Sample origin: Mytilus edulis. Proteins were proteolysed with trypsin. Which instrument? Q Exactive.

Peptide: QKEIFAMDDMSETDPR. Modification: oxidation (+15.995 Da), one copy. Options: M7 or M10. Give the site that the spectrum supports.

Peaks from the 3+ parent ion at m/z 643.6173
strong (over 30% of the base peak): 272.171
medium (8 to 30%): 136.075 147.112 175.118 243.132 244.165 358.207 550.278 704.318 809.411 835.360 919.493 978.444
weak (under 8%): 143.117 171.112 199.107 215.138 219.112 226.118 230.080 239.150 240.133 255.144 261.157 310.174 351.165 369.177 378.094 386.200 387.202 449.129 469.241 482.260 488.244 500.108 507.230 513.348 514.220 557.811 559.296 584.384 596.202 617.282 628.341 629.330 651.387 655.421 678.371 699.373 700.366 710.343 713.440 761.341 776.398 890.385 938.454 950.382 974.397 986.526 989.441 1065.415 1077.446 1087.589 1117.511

The modification is placed on M7, which gives QKEIFAM(+15.99)DDMSETDPR. The evidence from y7 at 835.360, y8 at 950.382 and y9 at 1065.415 fits M7 and not M10.

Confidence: near certain, 99%
Fragment assignments: {"175.118": "y1", "215.138": "internal EI-CO", "219.112": "internal FA", "239.150": "b2-H2O", "240.133": "b2-NH3", "243.132": "internal EI", "255.144": "y2-NH3", "261.157": "internal IF", "272.171": "y2", "358.207": "a3", "369.177": "b3-NH3", "378.094": "internal M(+15.99)DD", "386.200": "b3", "387.202": "y3", "449.129": "internal AM(+15.99)DD", "482.260": "b4-NH3", "488.244": "y4", "617.282": "y5", "628.341": "b5-H2O", "629.330": "b5-NH3", "699.373": "b6-H2O", "700.366": "b6-NH3", "704.318": "y6", "835.360": "y7", "950.382": "y8", "1065.415": "y9", "1077.446": "b9-NH3"}